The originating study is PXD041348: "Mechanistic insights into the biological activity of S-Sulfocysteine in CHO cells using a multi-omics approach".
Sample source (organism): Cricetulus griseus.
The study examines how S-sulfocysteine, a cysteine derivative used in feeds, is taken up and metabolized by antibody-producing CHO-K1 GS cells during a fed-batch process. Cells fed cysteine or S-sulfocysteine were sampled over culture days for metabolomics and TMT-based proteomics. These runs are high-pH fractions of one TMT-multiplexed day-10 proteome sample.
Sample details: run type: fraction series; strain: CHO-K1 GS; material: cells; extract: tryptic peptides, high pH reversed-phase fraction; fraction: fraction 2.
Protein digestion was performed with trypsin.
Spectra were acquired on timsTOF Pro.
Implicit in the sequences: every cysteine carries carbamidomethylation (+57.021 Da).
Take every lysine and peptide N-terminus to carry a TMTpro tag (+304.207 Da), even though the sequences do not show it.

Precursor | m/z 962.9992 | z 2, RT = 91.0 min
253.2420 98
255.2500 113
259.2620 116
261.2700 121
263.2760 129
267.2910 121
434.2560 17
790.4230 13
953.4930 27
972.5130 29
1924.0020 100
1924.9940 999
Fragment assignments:
972.5130 → y5+
434.2560 → b1+ +E
790.4230 → b4+ +IEN
953.4930 → b5+ +Y
1924.9940 → prec+
Candidate: EIENYPTCYK
P(correct): 0.90
Formula: C74[13C]14H135N15[15N]4O26S
Precursor mass error: -3.1 ppm
Intensity explained: 58%
Backbone bonds with an ion: 3 of 9